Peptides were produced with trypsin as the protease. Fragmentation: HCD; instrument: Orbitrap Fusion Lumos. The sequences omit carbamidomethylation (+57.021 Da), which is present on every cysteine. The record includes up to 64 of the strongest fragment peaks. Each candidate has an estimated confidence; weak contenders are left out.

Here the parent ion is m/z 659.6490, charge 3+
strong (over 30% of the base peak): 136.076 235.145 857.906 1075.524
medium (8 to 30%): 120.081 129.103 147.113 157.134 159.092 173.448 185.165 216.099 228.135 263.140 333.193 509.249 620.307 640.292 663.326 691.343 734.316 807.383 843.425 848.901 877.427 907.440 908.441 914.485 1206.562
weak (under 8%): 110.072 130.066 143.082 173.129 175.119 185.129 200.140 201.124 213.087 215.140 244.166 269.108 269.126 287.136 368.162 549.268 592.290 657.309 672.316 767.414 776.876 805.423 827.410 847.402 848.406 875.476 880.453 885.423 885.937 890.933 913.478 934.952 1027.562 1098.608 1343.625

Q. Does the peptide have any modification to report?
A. No.

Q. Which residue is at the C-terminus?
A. Lysine (K).

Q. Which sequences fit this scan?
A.
  YVTNGVHMPTWAASEWK: 99%

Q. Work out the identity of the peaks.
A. y1 147.113, y2 333.193, y4 549.268, y5 620.307, y6 691.343, y7 877.427, y9 1075.524, y10 1206.562, y11 1343.625, y11(2+) 672.316, y14(2+) 807.383, y15(2+) 857.906, y16(2+) 907.440, b2 263.140, y1-H2O 129.103, y15-H2O(2+) 848.901, a2 235.145, internal AA 143.082, internal VT-CO 173.129, internal VT 201.124, internal TN 216.099, internal HM 269.108, Imm-H 110.072, Imm-Y 136.076, Imm-W 159.092

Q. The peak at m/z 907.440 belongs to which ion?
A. The m/z 907.440 peak is y16(2+), meaning the last 16 residues (VTNGVHMPTWAASEWK), charge 2+.